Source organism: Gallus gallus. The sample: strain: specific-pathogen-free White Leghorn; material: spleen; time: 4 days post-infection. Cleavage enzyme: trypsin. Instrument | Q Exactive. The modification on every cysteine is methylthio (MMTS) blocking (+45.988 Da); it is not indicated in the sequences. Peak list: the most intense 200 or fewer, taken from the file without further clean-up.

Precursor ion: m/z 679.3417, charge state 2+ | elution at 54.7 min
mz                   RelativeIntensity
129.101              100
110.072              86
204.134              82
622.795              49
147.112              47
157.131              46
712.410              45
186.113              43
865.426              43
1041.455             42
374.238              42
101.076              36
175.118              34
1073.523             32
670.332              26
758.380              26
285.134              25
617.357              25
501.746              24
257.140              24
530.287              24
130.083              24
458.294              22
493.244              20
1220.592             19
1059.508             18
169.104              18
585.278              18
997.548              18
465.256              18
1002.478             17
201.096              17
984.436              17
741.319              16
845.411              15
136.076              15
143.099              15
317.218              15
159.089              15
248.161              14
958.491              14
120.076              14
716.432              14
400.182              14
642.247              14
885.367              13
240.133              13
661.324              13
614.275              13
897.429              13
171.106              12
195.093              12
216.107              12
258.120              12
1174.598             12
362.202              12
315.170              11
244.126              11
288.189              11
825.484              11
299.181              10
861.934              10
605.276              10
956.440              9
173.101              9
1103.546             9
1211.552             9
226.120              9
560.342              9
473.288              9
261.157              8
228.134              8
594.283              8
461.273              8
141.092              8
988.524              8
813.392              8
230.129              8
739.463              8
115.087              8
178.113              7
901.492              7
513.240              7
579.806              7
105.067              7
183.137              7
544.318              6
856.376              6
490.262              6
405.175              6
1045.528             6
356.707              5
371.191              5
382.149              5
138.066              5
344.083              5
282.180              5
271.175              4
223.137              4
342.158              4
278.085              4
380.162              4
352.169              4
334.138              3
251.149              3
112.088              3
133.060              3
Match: IGQGHCVSGVGLGK
Estimated probability: 99%
Modifications: only the fixed ones | Elemental formula: C56H96N18O17S2 | Calculated monoisotopic mass: 1356.6642 Da | Bond coverage: 12 of 13 | Protein match: Fibrillin-1 (FBN1, A0A8V0ZDK1) | Protein positions: 2679-2692 | Organism: Gallus gallus | Order not shown by the fragments: S8-G9
Ions assigned:
- imm. H, 110.072
- y1-H2O, 129.101
- y1-NH3, 130.083
- y1, 147.112
- y2, 204.134
- internal GLG, 228.134
- a3, 271.175
- y3, 317.218
- internal GHC, 344.083
- y4, 374.238
- a5, 465.256
- b5, 493.244
- y10++, 501.746
- y12-H2O++, 585.278
- y12++, 594.283
- y13-NH3++, 614.275
- y7, 617.357
- y13++, 622.795
- b6, 642.247
- parent-H2O++, 670.332
- y8, 716.432
- b7, 741.319
- y9, 865.426
- b9, 885.367
- a10, 956.440
- b10, 984.436
- y10, 1002.478
- b11, 1041.455
- y11, 1059.508
- b13, 1211.552
Further peaks fit a co-eluting peptide: AIADSGANVVVTGGK/2 at m/z 679.87, with y4 362.202, b4 371.191, y5 461.273, y6 560.342, y13 1174.598